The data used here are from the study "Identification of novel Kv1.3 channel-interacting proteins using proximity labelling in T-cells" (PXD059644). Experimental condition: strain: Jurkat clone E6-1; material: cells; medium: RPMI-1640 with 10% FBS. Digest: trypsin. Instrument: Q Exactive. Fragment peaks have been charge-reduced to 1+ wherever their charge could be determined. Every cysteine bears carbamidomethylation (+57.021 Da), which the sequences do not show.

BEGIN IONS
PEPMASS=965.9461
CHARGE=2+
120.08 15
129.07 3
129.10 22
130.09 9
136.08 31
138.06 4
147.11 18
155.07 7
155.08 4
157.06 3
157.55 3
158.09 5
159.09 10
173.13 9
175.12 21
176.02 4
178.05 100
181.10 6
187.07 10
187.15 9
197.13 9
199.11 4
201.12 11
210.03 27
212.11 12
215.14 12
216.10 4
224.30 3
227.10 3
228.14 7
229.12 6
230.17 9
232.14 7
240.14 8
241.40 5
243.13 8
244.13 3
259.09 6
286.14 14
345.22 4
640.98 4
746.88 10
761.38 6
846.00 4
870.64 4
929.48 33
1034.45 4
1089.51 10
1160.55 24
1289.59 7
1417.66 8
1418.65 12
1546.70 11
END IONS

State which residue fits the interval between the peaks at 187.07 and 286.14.
The two peaks differ by 99.07; this matches valine (V), residue mass 99.07.

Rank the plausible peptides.
EGVVEGAEACPASEEALGR
How sure: confident, 99%
Competing matches: n/a

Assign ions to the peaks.
175.12	y1 +R
232.14	y2 +G
345.22	y3 +L
761.38	y7
929.48	y9 +PA
1089.51	y10 +C
1160.55	y11 +A
1289.59	y12 +E
1417.66	y14 +GA
1546.70	y15 +E
187.07	b2 +EG
286.14	b3 +V
158.09	y1-NH3

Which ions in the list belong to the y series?
y1, y2, y3, y7, y9, y10, y11, y12, y14 and y15.

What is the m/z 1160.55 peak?
The signal at m/z 1160.55 is annotated y11: the last 11 residues (ACPASEEALGR), charge 1+.

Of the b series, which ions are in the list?
b2 and b3.

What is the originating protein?
AP-4 complex accessory subunit RUSC2 (RUSC2, Q8N2Y8), residues 1319 to 1337.